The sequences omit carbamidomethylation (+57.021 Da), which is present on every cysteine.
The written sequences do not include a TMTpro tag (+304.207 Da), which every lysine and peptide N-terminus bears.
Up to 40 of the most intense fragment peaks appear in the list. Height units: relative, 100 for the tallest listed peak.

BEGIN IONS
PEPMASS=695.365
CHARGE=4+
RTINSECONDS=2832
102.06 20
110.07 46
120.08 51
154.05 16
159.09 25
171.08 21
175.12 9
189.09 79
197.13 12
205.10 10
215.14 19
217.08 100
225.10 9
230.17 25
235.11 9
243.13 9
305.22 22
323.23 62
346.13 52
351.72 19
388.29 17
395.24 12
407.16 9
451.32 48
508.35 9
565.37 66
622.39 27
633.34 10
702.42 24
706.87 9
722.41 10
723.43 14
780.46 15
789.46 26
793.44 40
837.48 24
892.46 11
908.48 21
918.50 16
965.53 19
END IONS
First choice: SEEITTGSAWFSFLESHNK
ID confidence: fairly high, 90%
Modified residues: only the fixed ones
Matched intensity: 38%
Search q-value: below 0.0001
Order not shown by the fragments: S1-W10, S12-L14
Identified fragments:
102.06,imm. E
110.07,imm. H
120.08,imm. F
159.09,imm. W
305.22,intact tag
351.72,y3²⁺
395.24,y4²⁺
451.32,y1
565.37,y2
633.34,y8²⁺
702.42,y3
706.87,y9²⁺
789.46,y4
918.50,y5

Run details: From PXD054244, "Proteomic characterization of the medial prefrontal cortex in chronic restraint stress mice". This one is from Mus musculus. Conditions of this sample: material: medial prefrontal cortex. Protease: trypsin. The experiment used Orbitrap Fusion Lumos as its mass spectrometer.